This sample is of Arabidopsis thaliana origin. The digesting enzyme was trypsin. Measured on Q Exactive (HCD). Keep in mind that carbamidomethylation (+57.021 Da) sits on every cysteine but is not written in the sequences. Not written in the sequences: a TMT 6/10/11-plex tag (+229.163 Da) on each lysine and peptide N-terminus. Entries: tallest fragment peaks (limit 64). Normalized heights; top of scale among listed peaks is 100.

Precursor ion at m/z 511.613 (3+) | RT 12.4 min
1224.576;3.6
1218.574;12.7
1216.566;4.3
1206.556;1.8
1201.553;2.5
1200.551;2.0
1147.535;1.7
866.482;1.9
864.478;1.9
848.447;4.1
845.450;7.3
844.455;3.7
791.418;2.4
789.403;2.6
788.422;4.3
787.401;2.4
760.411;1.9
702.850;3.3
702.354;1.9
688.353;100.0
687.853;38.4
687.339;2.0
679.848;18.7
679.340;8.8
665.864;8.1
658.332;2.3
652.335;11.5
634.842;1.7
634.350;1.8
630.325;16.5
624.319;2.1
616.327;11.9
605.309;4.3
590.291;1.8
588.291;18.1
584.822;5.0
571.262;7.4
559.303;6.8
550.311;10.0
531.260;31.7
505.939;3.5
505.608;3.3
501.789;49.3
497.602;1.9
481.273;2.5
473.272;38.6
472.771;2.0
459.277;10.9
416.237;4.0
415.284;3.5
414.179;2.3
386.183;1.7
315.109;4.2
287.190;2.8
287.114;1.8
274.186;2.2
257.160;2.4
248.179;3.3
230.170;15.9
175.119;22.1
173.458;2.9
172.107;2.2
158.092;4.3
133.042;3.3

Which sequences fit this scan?
GEDGKPGCVR - 99%

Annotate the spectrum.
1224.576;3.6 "?"
1218.574;12.7 "?"
1216.566;4.3 "?"
1206.556;1.8 "?"
1201.553;2.5 "?"
1200.551;2.0 "?"
1147.535;1.7 "?"
866.482;1.9 "?"
864.478;1.9 "?"
848.447;4.1 "?"
845.450;7.3 "?"
844.455;3.7 "?"
791.418;2.4 "?"
789.403;2.6 "?"
788.422;4.3 "?"
787.401;2.4 "?"
760.411;1.9 "?"
702.850;3.3 "?"
702.354;1.9 "?"
688.353;100.0 "?"
687.853;38.4 "?"
687.339;2.0 "?"
679.848;18.7 "?"
679.340;8.8 "?"
665.864;8.1 "?"
658.332;2.3 "?"
652.335;11.5 "?"
634.842;1.7 "?"
634.350;1.8 "?"
630.325;16.5 "b8 2+"
624.319;2.1 "?"
616.327;11.9 "?"
605.309;4.3 "?"
590.291;1.8 "?"
588.291;18.1 "?"
584.822;5.0 "?"
571.262;7.4 "y5-NH3"
559.303;6.8 "y8 2+"
550.311;10.0 "b7 2+"
531.260;31.7 "b3"
505.939;3.5 "parent-NH3 3+"
505.608;3.3 "parent-H2O 3+"
501.789;49.3 "y7 2+"
497.602;1.9 "?"
481.273;2.5 "?"
473.272;38.6 "b5 2+"
472.771;2.0 "?"
459.277;10.9 "?"
416.237;4.0 "b2"
415.284;3.5 "internal-GK"
414.179;2.3 "internal-PGCV"
386.183;1.7 "?"
315.109;4.2 "internal-PGC"
287.190;2.8 "b1"
287.114;1.8 "?"
274.186;2.2 "y2"
257.160;2.4 "y2-NH3"
248.179;3.3 "?"
230.170;15.9 "intact tag"
175.119;22.1 "y1"
173.458;2.9 "?"
172.107;2.2 "?"
158.092;4.3 "y1-NH3"
133.042;3.3 "Imm-C(cam)"